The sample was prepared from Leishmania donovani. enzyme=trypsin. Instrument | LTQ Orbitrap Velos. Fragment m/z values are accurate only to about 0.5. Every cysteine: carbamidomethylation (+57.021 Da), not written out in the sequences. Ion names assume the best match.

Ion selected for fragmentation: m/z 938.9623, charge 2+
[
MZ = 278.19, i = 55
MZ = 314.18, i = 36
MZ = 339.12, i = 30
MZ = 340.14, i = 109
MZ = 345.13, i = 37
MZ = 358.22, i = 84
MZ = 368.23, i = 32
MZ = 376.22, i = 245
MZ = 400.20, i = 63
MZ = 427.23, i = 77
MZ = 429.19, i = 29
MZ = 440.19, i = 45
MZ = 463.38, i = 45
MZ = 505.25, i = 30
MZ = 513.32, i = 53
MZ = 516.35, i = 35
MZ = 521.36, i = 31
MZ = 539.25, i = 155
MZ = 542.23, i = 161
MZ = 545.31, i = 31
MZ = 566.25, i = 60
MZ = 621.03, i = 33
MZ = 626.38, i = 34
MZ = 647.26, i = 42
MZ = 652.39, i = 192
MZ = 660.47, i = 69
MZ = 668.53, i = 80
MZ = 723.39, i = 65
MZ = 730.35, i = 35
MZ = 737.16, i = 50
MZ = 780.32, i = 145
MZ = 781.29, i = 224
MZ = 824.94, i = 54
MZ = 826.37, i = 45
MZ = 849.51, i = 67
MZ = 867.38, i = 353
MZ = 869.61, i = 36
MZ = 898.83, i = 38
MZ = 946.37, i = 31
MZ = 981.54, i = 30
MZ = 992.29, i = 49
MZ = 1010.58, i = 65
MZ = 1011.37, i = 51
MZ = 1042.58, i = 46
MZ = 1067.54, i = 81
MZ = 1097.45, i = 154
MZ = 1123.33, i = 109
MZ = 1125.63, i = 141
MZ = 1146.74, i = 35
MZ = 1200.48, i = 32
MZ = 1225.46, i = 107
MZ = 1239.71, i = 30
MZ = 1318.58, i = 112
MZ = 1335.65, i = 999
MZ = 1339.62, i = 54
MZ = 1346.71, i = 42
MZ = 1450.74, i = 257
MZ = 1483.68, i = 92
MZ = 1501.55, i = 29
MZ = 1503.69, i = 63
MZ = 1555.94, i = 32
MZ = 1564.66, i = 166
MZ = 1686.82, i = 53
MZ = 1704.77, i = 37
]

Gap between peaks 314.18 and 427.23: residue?
Measured gap 113.05 versus residue mass 113.08: a match to leucine or isoleucine (L/I).

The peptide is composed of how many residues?
Residue count: 18.

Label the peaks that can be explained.
376.22 (y3), 539.25 (y4), 652.39 (y5), 723.39 (y6), 780.32 (y7), 867.38 (y8), 1067.54 (y10), 1335.65 (y13), 668.53 (y13²⁺), 1450.74 (y14), 314.18 (b3), 427.23 (b4), 542.23 (b5), 1010.58 (b10), 1097.45 (b11), 1225.46 (b13), 1501.55 (b15), 358.22 (y3-H2O), 521.36 (y4-H2O), 849.51 (y8-H2O), 1318.58 (y13-NH3), 1483.68 (b15-H2O)

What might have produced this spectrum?
AIELDPNGEASGALYSNR
ID confidence: confident, 99%

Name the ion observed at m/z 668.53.
The peak at m/z 668.53 is the ion y13²⁺, which here means the last 13 residues (PNGEASGALYSNR), charge 2+.

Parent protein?
Stress-inducible protein STI1 homolog (CGC20_29875, A0A504XIH4), residues 27 to 44; number of other genes with the same peptide: 1.

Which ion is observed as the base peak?
Peak m/z 1335.65 -> y13: the last 13 residues (PNGEASGALYSNR), charge 1+.

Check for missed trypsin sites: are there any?
No missed sites.